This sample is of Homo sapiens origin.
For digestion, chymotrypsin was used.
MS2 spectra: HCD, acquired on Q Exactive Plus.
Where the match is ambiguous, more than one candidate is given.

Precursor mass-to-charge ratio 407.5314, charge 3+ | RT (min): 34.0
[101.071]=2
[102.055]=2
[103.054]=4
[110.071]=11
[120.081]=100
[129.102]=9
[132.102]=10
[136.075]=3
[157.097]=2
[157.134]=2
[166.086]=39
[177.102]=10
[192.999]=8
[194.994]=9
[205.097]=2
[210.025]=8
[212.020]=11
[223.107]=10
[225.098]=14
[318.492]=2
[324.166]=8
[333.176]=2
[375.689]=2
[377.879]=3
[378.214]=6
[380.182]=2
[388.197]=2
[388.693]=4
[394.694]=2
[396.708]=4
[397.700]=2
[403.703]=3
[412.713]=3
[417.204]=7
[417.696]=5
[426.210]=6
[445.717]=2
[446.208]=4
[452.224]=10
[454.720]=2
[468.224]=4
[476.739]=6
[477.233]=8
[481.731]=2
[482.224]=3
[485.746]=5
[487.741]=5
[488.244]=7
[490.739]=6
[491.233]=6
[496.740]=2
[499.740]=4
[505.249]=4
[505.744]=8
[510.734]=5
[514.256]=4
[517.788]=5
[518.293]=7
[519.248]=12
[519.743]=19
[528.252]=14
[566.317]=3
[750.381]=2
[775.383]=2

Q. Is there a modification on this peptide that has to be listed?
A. Modifications to report: none.

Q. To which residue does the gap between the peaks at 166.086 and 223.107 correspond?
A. Gap of 57.021 observed, consistent with residue mass 57.021 for glycine (G).

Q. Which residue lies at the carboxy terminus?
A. Phenylalanine [F].

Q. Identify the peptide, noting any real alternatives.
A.
1) QKRDHEGFGF: 99%

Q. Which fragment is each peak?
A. 101.071 is a1, 102.055 is Imm-E, 110.071 is Imm-H, 120.081 is b2-H2O(2+), 166.086 is y1, 205.097 is y2-H2O, 223.107 is y2, 324.166 is b5-H2O(2+), 333.176 is b5(2+), 388.693 is b6-H2O(2+), 397.700 is b6(2+), 417.204 is b7-H2O(2+), 417.696 is b7-NH3(2+), 426.210 is b7(2+), 490.739 is b8-H2O(2+), 491.233 is b8-NH3(2+), 499.740 is b8(2+), 519.248 is b9-H2O(2+), 519.743 is b9-NH3(2+), 528.252 is b9(2+)

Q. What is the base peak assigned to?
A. The peak at m/z 120.081 is assigned to b2-H2O(2+), which represents the first 2 residues (QK), charge 2+ after loss of water.